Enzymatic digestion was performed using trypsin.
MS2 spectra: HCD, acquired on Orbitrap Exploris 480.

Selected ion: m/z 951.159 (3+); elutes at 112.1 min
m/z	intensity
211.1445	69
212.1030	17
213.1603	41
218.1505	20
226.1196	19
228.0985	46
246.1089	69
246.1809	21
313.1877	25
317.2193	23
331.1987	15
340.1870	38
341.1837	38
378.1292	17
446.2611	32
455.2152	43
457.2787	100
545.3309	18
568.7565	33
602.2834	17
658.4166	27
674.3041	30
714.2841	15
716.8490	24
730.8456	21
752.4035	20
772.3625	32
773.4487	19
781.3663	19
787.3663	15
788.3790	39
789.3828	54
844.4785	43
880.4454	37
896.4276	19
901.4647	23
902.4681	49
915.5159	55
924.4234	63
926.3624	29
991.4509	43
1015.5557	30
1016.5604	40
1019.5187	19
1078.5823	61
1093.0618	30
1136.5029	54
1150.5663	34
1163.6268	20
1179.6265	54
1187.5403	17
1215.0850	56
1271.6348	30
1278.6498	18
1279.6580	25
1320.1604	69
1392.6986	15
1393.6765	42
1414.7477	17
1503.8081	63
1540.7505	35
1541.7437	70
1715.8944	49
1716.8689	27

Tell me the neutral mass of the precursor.
First m/z − 1.00728, then × 3: 2850.455 Da.

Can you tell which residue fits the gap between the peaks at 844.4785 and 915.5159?
With a residue mass of 71.0371, alanine (A) matches the gap of 71.0374.

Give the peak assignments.
y2 +VK = 246.1809, y3 +A = 317.2193, y4 +E = 446.2611, y5 +V = 545.3309, y6 +L = 658.4166, y7 +D = 773.4487, y8 +A = 844.4785, y9 +A = 915.5159, y10 +Y = 1078.5823, y11 +T = 1179.6265, y14 +PNL = 1503.8081, y14^2 = 752.4035, y16 +PD = 1715.8944, y20^2 = 1019.5187, y21^2 +F = 1093.0618, y22^2 +D = 1150.5663, y23^2 +E = 1215.0850, y24^2 +L = 1271.6348, y25^2 +P = 1320.1604, y25^3 = 880.4454, b2 +IV = 213.1603, b15-H2O = 1541.7437, PLE internal = 340.1870, PLED internal = 455.2152, PLEDF internal = 602.2834

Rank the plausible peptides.
IVPLEDFGGAHPDPNLTYAADLVEAVK
Match confidence: high